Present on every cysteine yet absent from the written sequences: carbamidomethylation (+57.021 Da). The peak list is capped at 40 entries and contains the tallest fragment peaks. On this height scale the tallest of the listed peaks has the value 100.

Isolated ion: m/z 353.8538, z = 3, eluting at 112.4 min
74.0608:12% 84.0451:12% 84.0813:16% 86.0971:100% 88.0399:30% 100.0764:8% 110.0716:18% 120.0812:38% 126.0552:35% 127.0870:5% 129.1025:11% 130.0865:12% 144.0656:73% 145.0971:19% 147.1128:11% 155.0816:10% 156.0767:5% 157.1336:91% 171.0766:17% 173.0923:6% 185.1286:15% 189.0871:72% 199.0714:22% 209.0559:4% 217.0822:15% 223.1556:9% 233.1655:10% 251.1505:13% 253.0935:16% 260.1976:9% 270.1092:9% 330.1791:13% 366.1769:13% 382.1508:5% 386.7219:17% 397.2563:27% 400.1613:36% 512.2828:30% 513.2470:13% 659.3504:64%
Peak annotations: 147.1128 -> y(1), 74.0608 -> y(1)++, 260.1976 -> y(2), 397.2563 -> y(3), 512.2828 -> y(4), 659.3504 -> y(5), 330.1791 -> y(5)++, 386.7219 -> y(6)++, 217.0822 -> b(2), 129.1025 -> y(1)-H2O, 130.0865 -> y(1)-NH3, 199.0714 -> b(2)-H2O, 270.1092 -> b(3)-H2O, 88.0399 -> a(1), 189.0871 -> a(2), 145.0971 -> int(TA-CO), 155.0816 -> int(TA-H2O), 157.1336 -> int(AL-CO), 173.0923 -> int(TA), 185.1286 -> int(AL), 223.1556 -> int(HL-CO), 251.1505 -> int(HL), 253.0935 -> int(DH), 366.1769 -> int(DHL), 400.1613 -> int(FDH), 513.2470 -> int(LFDH), 84.0813 -> Imm-K-NH3, 86.0971 -> Imm-L/I, 110.0716 -> Imm-H, 120.0812 -> Imm-F
Putative peptide: DTALFDHLK (0.99)
Precursor mass error: -0.1 ppm | Cleavages seen: 7 of 8 | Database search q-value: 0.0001 | Precursor neutral mass: 1058.540 Da | Residues the ladder does not order: D1-T2

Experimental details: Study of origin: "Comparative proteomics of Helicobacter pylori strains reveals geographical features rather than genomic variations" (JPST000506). Recorded for this sample: organism: Helicobacter pylori. Proteolytic enzyme: trypsin.